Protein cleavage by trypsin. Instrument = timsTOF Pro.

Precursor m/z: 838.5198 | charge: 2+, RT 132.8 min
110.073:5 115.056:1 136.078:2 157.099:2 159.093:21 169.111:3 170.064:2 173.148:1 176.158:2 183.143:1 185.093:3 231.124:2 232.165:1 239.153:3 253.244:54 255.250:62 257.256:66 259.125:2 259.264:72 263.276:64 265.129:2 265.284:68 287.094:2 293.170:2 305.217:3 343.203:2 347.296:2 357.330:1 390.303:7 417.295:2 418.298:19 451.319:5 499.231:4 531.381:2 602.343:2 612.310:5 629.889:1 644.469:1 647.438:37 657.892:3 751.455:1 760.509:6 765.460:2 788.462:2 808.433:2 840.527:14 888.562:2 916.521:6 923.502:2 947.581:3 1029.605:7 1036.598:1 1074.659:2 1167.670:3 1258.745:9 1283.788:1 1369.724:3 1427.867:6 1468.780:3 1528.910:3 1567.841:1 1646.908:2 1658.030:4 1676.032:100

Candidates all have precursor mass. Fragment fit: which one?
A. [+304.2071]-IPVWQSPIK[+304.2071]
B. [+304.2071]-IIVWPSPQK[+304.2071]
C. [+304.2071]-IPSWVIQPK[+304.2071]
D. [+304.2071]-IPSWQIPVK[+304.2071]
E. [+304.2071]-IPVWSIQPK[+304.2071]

Option D, [+304.2071]-IPSWQIPVK[+304.2071]. The b and y ion matches total 4 for A, 5 for B, 6 for C, 8 for D and 4 for E.

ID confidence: almost certain
Peaks accounted for: 451.32 y_1 +K[+304.2071]; 647.44 y_3 +PV; 1074.66 y_6 +WQI; 1258.75 y_8 +PS; 418.30 b_1 +[+304.2071]-I; 788.46 b_4 +PSW; 916.52 b_5 +Q; 1029.61 b_6 +I; 390.30 a_1; 1676.03 parent; 159.09 imm(W)